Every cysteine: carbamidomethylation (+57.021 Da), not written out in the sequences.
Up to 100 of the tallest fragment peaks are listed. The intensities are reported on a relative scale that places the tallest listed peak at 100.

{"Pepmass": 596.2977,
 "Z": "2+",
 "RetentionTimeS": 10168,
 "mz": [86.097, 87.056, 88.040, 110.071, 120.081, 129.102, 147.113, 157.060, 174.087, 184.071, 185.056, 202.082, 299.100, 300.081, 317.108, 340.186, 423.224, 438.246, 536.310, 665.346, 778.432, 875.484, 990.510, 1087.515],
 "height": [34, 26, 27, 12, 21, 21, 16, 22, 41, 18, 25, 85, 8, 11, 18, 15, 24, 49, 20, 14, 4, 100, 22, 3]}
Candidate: NSDPLEIFEK (prob. 99%)
Modified residues: none
Formula: C53H82N12O19
Precursor error: -0.9 ppm
Share of listed intensity explained: 94%
Cleavages seen: 7 of 9
Protein match: Small ribosomal subunit protein uS7 (rpsG, Q88QN9)
Position in protein: 55-64
Taxon: Pseudomonas putida
Order not fixed by the main ion series: N1-S2, F8-E9
Peak assignments: y7 = 875.48; b2 = 202.08; y7^2 = 438.25; a2 = 174.09; imm(L/I) = 86.10; imm(D) = 88.04; a1 = 87.06; b2-NH3 = 185.06; y3 = 423.22; y8 = 990.51; y1-H2O = 129.10; imm(F) = 120.08; y4 = 536.31; b3 = 317.11; b2-H2O = 184.07; y1 = 147.11; PLE internal = 340.19; y5 = 665.35; b3-NH3 = 300.08; b3-H2O = 299.10; y6 = 778.43

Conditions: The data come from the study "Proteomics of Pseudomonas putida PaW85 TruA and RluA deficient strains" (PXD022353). The analysed material came from Pseudomonas putida KT2440. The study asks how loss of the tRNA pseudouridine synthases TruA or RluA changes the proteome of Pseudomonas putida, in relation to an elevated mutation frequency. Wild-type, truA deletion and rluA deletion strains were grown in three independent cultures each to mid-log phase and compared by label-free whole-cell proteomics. Experimental condition: strain: PaW85 (KT2440 isogenic); material: whole cells; genotype: wild type; medium: M9 glucose + casamino acids; time: mid-log phase. Proteins were subjected to digestion with trypsin. Mass spectrometer: LTQ Orbitrap XL.